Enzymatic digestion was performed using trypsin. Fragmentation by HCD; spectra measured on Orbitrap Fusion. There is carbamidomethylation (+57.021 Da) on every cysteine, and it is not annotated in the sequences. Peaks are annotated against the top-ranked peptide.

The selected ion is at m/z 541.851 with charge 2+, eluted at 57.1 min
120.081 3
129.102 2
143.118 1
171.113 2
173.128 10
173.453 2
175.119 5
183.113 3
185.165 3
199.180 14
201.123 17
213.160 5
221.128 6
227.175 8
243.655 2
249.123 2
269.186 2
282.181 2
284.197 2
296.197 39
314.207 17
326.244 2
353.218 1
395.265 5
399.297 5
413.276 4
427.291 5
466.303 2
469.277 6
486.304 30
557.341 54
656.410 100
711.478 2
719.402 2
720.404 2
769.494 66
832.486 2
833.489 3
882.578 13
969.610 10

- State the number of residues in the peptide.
  It has 10 residues.

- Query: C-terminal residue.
  Arginine, i.e. R.

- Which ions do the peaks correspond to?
  175.12	y1 +R
486.30	y4 +PLT
557.34	y5 +A
656.41	y6 +V
769.49	y7 +I
882.58	y8 +I
969.61	y9 +S
201.12	b2 +LS
314.21	b3 +I
427.29	b4 +I
469.28	y4-NH3
183.11	b2-H2O
296.20	b3-H2O
173.13	a2
399.30	a4
143.12	int VA-CO
171.11	int VA
185.17	int IV-CO
199.18	int II-CO
213.16	int IV
227.18	int II
282.18	int APL
284.20	int IVA
326.24	int IIV
413.28	int SIIV

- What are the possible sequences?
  {"LSIIVAPLTR": 0.99}

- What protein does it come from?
  Citrate lyase alpha chain (citF, A0A2D3W4J0, Sulfurospirillum cavolei), residues 396 to 405; it is shared, with other genes numbering 1.

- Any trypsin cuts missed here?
  Zero missed sites.

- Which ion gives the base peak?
  Peak at m/z 656.410, assigned y6: the last 6 residues (VAPLTR), charge 1+.